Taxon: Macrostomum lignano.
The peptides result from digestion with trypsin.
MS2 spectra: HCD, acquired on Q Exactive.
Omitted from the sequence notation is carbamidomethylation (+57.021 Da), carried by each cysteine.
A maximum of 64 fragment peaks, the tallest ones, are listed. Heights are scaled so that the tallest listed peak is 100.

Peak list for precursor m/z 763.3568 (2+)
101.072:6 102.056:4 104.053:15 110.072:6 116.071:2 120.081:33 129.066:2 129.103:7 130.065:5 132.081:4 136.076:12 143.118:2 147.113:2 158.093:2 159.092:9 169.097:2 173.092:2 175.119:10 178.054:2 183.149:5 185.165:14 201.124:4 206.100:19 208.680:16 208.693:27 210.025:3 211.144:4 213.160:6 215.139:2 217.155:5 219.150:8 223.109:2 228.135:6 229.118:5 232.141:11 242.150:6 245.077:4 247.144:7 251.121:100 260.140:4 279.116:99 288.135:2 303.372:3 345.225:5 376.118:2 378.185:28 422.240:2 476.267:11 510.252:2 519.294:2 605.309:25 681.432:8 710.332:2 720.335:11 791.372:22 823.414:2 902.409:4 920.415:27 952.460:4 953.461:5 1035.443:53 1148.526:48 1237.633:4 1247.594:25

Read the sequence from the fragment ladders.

Charge 2+ and m/z 763.3568 put the neutral mass of the precursor at 1524.699 Da.

Start at 19.018 (water plus a proton) and follow the y series from the C-terminus:
y1 175.119: +156.101 = R
y2 232.141: +57.022 = G
y3 345.225: +113.084 = L/I
y4 476.267: +131.042 = M
y5 605.309: +129.042 = E
y6 720.335: +115.026 = D
y7 791.372: +71.037 = A
y8 920.415: +129.043 = E
y9 1035.443: +115.028 = D
y10 1148.526: +113.083 = L/I
y11 1247.594: +99.068 = V
Last y ion to MH+: 278.11 = a gap that may be F + M (this step gives no order)

From a start of one proton (1.007), the b ions read from the N-terminal end:
b2 279.116: +278.109 = a gap that may be D + Y, or F + M (this step gives no order)
b3 378.185: +99.069 = V

These steps get as far as <gap 278.109>VLDEADEMLGR, leaving the gaps open. I and L are not distinguished.

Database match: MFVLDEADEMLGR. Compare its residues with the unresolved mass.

278.109 = MF (calculated 278.109)
The whole peptide comes to 1524.695 Da, against 1524.699 measured.

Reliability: 99%
Matched peaks:
175.12,y1+
232.14,y2+
345.23,y3+
476.27,y4+
605.31,y5+
720.34,y6+
791.37,y7+
920.42,y8+
1035.44,y9+
1148.53,y10+
1247.59,y11+
279.12,b2+
378.19,b3+
158.09,y1-NH3+
902.41,y8-H2O+
251.12,a2+
185.17,internal-VL-CO
201.12,internal-LD-CO
213.16,internal-VL
219.15,internal-FV-CO
229.12,internal-LD
245.08,internal-DE
247.14,internal-FV
376.12,internal-DEM
102.06,Imm-E
104.05,Imm-M
120.08,Imm-F